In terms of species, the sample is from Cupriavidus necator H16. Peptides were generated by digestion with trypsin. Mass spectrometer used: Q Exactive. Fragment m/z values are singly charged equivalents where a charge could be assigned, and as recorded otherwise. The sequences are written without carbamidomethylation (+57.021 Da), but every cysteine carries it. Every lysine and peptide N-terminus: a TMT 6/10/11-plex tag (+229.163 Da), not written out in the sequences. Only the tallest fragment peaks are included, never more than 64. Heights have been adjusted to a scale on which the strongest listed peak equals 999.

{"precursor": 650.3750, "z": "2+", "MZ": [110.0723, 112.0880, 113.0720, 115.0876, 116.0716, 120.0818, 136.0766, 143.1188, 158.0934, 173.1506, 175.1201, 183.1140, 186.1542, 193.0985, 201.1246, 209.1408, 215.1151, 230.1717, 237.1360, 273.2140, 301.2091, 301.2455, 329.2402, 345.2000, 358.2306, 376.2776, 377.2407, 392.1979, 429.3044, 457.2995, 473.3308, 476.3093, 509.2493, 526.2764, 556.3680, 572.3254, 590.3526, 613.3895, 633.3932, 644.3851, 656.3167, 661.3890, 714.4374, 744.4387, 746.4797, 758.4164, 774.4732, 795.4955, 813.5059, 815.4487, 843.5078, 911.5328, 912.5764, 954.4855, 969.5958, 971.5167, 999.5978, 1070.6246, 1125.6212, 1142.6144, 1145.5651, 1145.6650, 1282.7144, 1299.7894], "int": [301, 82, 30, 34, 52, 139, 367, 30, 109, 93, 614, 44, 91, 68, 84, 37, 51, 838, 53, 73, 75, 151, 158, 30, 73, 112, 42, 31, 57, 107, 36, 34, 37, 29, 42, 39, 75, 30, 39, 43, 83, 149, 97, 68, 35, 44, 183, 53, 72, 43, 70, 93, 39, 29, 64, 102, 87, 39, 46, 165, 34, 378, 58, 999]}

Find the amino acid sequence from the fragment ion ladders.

Precursor m/z = 650.3750, charge = 2+, neutral mass = 1298.735 Da.

y series from the C-terminal end, starting value H2O + H+ (19.018):
y1 175.1201: +156.1023 = R
y ion 526.2764: +351.1563 = unidentified residues
y ion 971.5167: +445.2403 = unidentified residues
The gap from the last y ion to the whole peptide (MH+) is 328.23, which corresponds to V with the terminal +229.16

Starting from a proton (1.007), the b series reads from the N-terminus:
b1 329.2402: +328.2329 = V with the terminal +229.16
b2 476.3093: +147.0691 = F
b3 590.3526: +114.0433 = N
b4 661.3890: +71.0364 = A
b5 774.4732: +113.0842 = L/I
b6 911.5328: +137.0596 = H
b8 1125.6212: +214.0884 = a gap consistent with D + V
From the last b ion up to MH+ less water: 156.11 = R

From these steps alone: VFNALH(214.0884 Da)R. L stands for leucine or isoleucine, which have the same mass.

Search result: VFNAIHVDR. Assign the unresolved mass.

214.0884: VD, 214.095 by calculation
Its calculated mass is 1298.730 Da, and the precursor gives 1298.735.

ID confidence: very strong, 99%
Labelled peaks: 230.1717 is intact tag; 175.1201 is y1; 110.0723 is imm. H; 774.4732 is b5; 329.2402 is b1; 301.2455 is a1; 661.3890 is b4; 120.0818 is imm. F; 158.0934 is y1-17; 971.5167 is y8; 911.5328 is b6; 112.0880 is imm. R-17; 590.3526 is b3; 1125.6212 is b8; 633.3932 is a4; 509.2493 is y4-17; 746.4797 is a5; 476.3093 is b2; 954.4855 is y8-17; 526.2764 is y4